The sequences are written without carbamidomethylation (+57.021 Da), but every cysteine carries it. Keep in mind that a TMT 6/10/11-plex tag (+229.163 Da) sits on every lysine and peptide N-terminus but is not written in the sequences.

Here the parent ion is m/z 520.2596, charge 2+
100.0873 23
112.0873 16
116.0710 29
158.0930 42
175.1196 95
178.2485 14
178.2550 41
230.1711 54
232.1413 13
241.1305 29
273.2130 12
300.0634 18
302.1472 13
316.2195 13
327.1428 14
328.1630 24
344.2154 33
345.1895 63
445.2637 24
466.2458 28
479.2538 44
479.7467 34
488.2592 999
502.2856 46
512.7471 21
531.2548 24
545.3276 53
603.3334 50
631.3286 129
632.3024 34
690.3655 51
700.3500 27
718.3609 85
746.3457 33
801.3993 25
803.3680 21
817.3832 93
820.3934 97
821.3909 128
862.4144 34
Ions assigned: 175.1196 [y1 +R] | 344.2154 [b1 +N] | 445.2637 [b2 +T] | 502.2856 [b3 +G] | 631.3286 [b4 +E] | 718.3609 [b5 +S] | 158.0930 [y1-NH3] | 345.1895 [y3-CH4SO] | 531.2548 [y5-CH4SO] | 632.3024 [y6-CH4SO] | 700.3500 [b5-H2O] | 801.3993 [b6-CH4SO] | 316.2195 [a1] | 603.3334 [a4] | 690.3655 [a5] | 488.2592 [prec-CH4SO++] | 112.0873 [imm. R-NH3] | 230.1711 [intact tag]
Leading candidate: NTGESM[Oxidation]R (almost certain, 99%)
Modifications: oxidation on M6 | Molecular formula: C37[13C]4H71N12[15N]O16S | Error: +7.6 ppm | Matched intensity: 69% | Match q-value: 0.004 | Species: Desulfitobacterium hafniense | Observed mass: 1038.505 Da

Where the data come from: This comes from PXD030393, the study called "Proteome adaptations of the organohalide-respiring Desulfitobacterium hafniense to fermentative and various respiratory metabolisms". The sample was prepared from Desulfitobacterium hafniense DCB-2. Conditions of this sample: strain: DCB-2; material: cells; extract: OFF-Gel peptide fraction; fraction: 07. The digesting enzyme was trypsin. Precursors were fragmented using HCD; instrument: Orbitrap Fusion Lumos.